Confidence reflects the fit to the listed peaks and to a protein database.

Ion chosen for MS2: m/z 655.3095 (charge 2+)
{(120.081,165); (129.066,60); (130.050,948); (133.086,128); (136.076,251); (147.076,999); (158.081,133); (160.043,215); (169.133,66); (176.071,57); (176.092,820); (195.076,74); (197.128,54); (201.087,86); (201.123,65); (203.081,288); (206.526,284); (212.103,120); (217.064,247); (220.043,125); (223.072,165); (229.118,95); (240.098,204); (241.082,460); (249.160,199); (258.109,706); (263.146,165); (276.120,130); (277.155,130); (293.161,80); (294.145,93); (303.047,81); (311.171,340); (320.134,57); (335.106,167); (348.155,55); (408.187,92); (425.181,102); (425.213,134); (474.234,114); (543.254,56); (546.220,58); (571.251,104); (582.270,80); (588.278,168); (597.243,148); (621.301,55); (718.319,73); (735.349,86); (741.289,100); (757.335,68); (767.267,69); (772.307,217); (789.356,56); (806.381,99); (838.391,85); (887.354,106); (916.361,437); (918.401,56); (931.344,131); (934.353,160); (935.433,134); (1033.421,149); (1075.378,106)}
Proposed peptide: NPVNYFAEVEQ [near certain]
Modified residues: none | Precursor error: +4.4 ppm | Bonds covered: 9 of 10 | Precursor neutral mass: 1308.604 Da | Order taken from the database: N1-P2
Explained peaks:
| m/z | ion |
|---|---|
| 120.08 | immonium F |
| 129.07 | y1-H2O |
| 130.05 | y1-NH3 |
| 136.08 | immonium Y |
| 147.08 | y1 |
| 169.13 | internal PV-CO |
| 195.08 | b2-NH3 |
| 197.13 | internal PV |
| 201.09 | internal AE |
| 201.12 | internal EV-CO |
| 212.10 | b2 |
| 229.12 | internal EV |
| 258.11 | y2-H2O |
| 276.12 | y2 |
| 293.16 | b3-H2O |
| 294.15 | b3-NH3 |
| 311.17 | b3 |
| 348.16 | internal FAE |
| 408.19 | b4-NH3 |
| 425.18 | internal NYF |
| 425.21 | b4 |
| 474.23 | internal PVNY |
| 571.25 | b5-NH3 |
| 588.28 | b5 |
| 621.30 | internal PVNYF |
| 718.32 | b6-NH3 |
| 735.35 | b6 |
| 789.36 | b7-NH3 |
| 806.38 | b7 |
| 918.40 | b8-NH3 |
| 935.43 | b8 |

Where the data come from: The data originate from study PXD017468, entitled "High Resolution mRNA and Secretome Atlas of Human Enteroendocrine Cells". The sample comes from Homo sapiens. Sample details: material: organoid conditioned medium; treatment: forskolin; dose: 10 µM; time: 24 h secretion after 5 days differentiation; extract: 10 kDa filtrate, endogenous peptides. Protease for the digest: trypsin. MS/MS on Q Exactive HF, fragmentation by HCD.